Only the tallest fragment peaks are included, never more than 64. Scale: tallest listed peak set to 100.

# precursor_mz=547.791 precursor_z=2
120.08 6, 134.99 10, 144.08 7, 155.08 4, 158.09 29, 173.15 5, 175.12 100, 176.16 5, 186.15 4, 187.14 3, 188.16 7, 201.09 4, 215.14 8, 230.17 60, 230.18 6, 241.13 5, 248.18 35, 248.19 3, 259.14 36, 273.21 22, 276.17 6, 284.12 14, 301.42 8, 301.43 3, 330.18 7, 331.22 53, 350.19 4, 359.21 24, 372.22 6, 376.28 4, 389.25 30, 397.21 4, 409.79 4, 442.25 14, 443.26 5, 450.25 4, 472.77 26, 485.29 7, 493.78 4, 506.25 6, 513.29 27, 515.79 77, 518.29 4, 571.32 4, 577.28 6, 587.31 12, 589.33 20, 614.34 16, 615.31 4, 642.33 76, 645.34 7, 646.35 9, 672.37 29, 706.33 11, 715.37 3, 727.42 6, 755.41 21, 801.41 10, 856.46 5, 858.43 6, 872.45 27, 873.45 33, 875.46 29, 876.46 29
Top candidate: [+229.1629]-EM[+15.9949]AELTR
Conf.: 99%
Theoretical neutral mass: 1093.5641 Da | Matched intensity: 61% | Bond coverage: 6 of 6 | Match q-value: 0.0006 | Residues whose order the peaks leave open: none
Annotation: y1 +R at 175.12, y2 +T at 276.17, y3 +L at 389.25, y4 +E at 518.29, y5 +A at 589.33, b1 +[+229.1629]-E at 359.21, b2 +M[+15.9949] at 506.25, b3 +A at 577.28, b4 +E at 706.33, y1-NH3 at 158.09, y2-NH3 at 259.14, y3-NH3 at 372.22, y5-H2O at 571.32, y6-CH4SO at 672.37, b2-CH4SO at 442.25, b3-CH4SO at 513.29, b4-CH4SO at 642.33, b5-CH4SO at 755.41, b6-CH4SO at 856.46, a1 at 331.22, parent-CH4SO 2+ at 515.79, tag ion at 230.17

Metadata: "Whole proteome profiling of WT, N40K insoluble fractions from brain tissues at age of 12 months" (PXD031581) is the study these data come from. The sample under study is from Mus musculus. Peptides were generated by digestion with trypsin. Acquired on Q Exactive HF with HCD.